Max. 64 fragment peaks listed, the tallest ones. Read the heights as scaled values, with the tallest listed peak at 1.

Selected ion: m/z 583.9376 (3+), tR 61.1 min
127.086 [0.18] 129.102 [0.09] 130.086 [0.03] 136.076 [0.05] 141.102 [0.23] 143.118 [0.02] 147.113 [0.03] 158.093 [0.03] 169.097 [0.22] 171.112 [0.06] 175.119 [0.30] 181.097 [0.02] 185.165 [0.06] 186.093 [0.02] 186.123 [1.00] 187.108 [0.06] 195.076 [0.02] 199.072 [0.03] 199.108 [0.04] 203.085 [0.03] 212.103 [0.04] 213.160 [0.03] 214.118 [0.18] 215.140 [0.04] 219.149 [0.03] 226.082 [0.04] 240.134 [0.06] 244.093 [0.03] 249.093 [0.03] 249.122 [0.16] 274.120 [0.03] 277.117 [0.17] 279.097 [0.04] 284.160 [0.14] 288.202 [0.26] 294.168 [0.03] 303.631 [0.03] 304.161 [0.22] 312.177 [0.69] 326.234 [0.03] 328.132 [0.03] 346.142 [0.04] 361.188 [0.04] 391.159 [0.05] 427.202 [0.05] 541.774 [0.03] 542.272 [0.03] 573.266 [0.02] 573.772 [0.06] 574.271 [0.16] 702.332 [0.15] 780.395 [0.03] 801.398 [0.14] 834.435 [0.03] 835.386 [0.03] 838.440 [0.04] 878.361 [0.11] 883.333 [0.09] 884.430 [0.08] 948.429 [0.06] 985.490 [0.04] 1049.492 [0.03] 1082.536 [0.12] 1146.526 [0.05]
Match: NVFENPTM(ox)VQFDHR
Chance of being right: 0.99
Modified residues: oxidation on M8 | Formula: C76H112N22O24S | Calculated mass: 1748.7941 Da | Mass error: -1.8 ppm | Intensity explained: 63% | Bonds covered: 11 of 13 | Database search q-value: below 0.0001 | Protein match: Heme A synthase COX15 (COX15, Q7KZN9) | Position in protein: 314-327 | Organism: Homo sapiens | Observed mass: 1748.791 Da
Peak assignments:
ion	m/z
a2	186.123
y2	312.177
y1	175.119
b2	214.118
FE internal	277.117
FE-CO internal	249.122
y4	574.271
y5	702.332
y6	801.398
y9-CH4SO	1082.536
y7-CH4SO	884.430
PT-CO internal	171.112
y7	948.429
y9++	573.772
y9	1146.526
y3	427.202
FEN internal	391.159
PTM(ox) internal	346.142
y8-CH4SO	985.490
PT internal	199.108
NP internal	212.103
b3	361.188
EN-H2O internal	226.082
y2-H2O	294.168
PTM(ox)-H2O internal	328.132
y9-CH4SO++ M+1	542.272
y1-NH3	158.093
y8	1049.492
EN internal	244.093
y9-CH4SO++	541.774
PT-H2O internal	181.097
PTM(ox)VQ internal	573.266

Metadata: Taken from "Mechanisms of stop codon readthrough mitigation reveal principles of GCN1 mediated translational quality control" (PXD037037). Species in the dataset: Caenorhabditis elegans and Homo sapiens. Proteins were subjected to digestion with trypsin. MS2 spectra: HCD, acquired on Q Exactive HF.